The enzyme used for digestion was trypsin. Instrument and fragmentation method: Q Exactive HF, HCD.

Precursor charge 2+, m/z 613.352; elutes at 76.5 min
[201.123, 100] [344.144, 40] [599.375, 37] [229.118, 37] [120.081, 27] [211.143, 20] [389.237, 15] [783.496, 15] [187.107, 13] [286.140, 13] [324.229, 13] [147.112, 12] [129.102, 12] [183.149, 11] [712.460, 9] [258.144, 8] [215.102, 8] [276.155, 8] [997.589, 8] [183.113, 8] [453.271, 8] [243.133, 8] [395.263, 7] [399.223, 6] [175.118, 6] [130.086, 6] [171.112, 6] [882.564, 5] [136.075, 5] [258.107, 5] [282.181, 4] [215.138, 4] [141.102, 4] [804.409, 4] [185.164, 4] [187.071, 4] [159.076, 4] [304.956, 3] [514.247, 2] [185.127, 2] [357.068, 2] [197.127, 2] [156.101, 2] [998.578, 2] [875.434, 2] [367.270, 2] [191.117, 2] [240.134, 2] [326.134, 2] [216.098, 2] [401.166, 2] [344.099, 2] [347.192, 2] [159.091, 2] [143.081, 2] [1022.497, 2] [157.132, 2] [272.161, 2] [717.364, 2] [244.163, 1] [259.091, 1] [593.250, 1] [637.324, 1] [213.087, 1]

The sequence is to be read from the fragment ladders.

In neutral form, the 2+ precursor at m/z 613.352 has a mass of 1224.689 Da.

In the y series, reading runs from the C-terminus and begins at water plus a proton (19.018):
y1 147.112: +128.094 = K
y2 276.155: +129.043 = E
y3 389.237: +113.082 = L/I
y5 599.375: +210.138 = a gap consistent with L/I + P
y6 712.460: +113.085 = L/I
y7 783.496: +71.036 = A
y8 882.564: +99.068 = V
y9 997.589: +115.025 = D
Final y -> MH+: 228.11 = a gap consistent with D + L/I, or E + V, or M + P

For the b series, read from the N-terminus and start from a proton (1.007):
b2 229.118: +228.111 = a gap consistent with D + L/I, or E + V, or M + P
b3 344.144: +115.026 = D
b5 514.247: +170.103 = a gap consistent with A + V, or G + L/I

Combined: [228.111]DVAL[210.138]LEK. These steps give only the mass of each gap. Mass does not tell L from I, so L stands for either.

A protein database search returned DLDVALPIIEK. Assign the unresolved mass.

228.111 Da is DL, whose residues add up to 228.111.
210.138 Da is PI, whose residues add up to 210.137.
Total: 1224.697 Da calculated, 1224.689 Da from the precursor.

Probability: 99%
Peak annotations: 129.102 (y1-H2O); 130.086 (y1-NH3); 147.112 (y1); 157.132 (internal AL-CO); 171.112 (internal VA); 183.149 (internal LP-CO); 185.127 (internal AL); 187.107 (internal DV-CO); 201.123 (a2); 211.143 (internal LP); 215.102 (internal DV); 215.138 (internal IE-CO); 229.118 (b2); 243.133 (internal IE); 258.144 (y2-H2O); 276.155 (y2); 282.181 (internal ALP); 286.140 (internal DVA); 324.229 (internal LPI); 326.134 (b3-H2O); 344.144 (b3); 389.237 (y3); 395.263 (internal ALPI); 399.223 (internal LDVA); 453.271 (internal PIIE); 514.247 (b5); 599.375 (y5); 712.460 (y6); 783.496 (y7); 882.564 (y8); 997.589 (y9)